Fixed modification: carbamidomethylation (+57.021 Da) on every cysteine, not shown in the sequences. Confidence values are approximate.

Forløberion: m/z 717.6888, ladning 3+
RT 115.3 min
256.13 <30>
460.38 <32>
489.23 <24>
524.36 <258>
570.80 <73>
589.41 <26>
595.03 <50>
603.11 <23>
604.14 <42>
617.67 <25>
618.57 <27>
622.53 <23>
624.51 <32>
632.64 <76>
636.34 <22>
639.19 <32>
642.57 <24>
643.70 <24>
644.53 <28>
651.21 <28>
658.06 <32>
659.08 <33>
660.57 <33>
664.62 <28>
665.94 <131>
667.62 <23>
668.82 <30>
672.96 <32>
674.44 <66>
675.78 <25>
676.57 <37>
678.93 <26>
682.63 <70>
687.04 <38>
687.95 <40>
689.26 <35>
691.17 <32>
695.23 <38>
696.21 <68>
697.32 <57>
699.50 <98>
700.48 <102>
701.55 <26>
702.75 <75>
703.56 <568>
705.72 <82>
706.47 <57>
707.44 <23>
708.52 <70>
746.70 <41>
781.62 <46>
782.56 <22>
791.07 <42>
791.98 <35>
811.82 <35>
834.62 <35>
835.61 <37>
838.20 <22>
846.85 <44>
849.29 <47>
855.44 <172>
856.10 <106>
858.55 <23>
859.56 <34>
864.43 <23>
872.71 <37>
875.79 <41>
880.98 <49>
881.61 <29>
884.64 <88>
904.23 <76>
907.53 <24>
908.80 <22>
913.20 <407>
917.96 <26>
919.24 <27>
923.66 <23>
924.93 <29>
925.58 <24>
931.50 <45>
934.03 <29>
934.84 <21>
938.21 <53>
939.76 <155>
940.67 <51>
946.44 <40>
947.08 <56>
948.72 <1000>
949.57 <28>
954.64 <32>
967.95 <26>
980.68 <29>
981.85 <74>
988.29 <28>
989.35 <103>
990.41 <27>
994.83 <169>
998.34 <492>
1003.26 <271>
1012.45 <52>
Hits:
1. (+43.01)-LVADSMSELDRRTNEMLK (80%)
Observed mass: 2150.045 Da
Peak annotations: 948.72 y16++; 998.34 y17++; 913.20 y15++; 1003.26 b17++; 524.36 y8++; 855.44 y14++; 939.76 y16-H2O++ or y16-NH3++; 665.94 y17+++; 989.35 b9+; 256.13 b2+; 990.41 b9+ iso1

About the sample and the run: Organism of origin: Bacillus subtilis subsp. subtilis str. 168. The sample: strain: 168 trp+; material: cells; extract: Lys-C digest; method: LTQ Orbitrap Elite, CID. Ion dissociation was performed by CID. The fragment scans are low resolution (about ±0.5 m/z).